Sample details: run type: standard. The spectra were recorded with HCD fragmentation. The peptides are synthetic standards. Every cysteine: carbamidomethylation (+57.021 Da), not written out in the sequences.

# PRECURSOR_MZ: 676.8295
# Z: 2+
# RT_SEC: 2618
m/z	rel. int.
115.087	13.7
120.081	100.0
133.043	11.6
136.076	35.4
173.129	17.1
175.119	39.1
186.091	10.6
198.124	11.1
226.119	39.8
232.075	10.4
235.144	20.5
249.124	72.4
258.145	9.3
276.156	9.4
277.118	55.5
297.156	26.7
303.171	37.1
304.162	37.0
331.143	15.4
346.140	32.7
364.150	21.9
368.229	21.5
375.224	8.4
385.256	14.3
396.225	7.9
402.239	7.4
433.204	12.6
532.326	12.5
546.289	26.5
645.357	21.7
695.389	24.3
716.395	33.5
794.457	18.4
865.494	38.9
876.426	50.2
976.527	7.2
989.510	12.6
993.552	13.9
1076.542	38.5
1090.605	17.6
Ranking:
#1 FESLCAVLEER: very high, 99%
Elemental formula: C58H93N15O20S; Theoretical neutral mass: 1351.6442 Da; Precursor error: +0.2 ppm; Backbone bonds with an ion: 9 of 10; Order taken from the database: F1-E2
Ion assignments:
| m/z | ion |
|---|---|
| 175.119 | y1 +R |
| 304.162 | y2 +E |
| 433.204 | y3 +E |
| 546.289 | y4 +L |
| 645.357 | y5 +V |
| 716.395 | y6 +A |
| 876.426 | y7 +C |
| 989.510 | y8 +L |
| 1076.542 | y9 +S |
| 277.118 | b2 +FE |
| 364.150 | b3 +S |
| 346.140 | b3-H2O |
| 249.124 | a2 |
| 232.075 | CA internal |
| 331.143 | CAV internal |
| 120.081 | Imm-F |
| 133.043 | Imm-C(cam) |
Likely also present: VYPQAVYFPIR (2+), giving y3 385.256, y4 532.326, y5 695.389, y6 794.457, y7 865.494, y8 993.552, y9 1090.605